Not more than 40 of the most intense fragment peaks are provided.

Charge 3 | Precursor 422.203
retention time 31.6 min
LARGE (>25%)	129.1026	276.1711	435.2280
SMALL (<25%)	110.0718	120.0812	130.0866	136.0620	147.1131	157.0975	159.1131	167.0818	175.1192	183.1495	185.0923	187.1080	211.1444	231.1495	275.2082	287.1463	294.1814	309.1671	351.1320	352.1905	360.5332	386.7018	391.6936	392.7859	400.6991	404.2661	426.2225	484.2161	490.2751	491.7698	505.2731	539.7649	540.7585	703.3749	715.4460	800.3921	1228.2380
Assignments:
129.10: y1-H2O
130.09: y1-NH3
147.11: y1
157.10: a2
167.08: b2-H2O
185.09: b2
352.19: y6++
386.70: y7-H3PO4++
435.23: y8-H3PO4++
484.22: y8++
491.77: y9-H3PO4++
505.27: y4
540.76: y9++
703.37: y6
Putative peptide: SPIPS(ph)PTSDRK (99%)
PTMs: phosphorylation on S5
Elemental formula: C50H86N15O21P
Explained intensity: 46%
Bond coverage: 5 of 10
Neutral mass: 1263.587 Da
Termini: one end was not made by the enzyme
Order taken from the database: S1-P2, P4-S5, P6-T7, S8-R10

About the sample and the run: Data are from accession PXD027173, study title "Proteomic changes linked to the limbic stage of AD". The biological material was derived from Homo sapiens. Sample conditions: material: brain tissue, entorhinal cortex; clinical group: Alzheimer's disease (Braak stage III-IV); extract: Fe(III)-IMAC phosphopeptide enrichment. The digesting enzyme was trypsin. The instrument was Q Exactive HF, and the fragmentation method was HCD.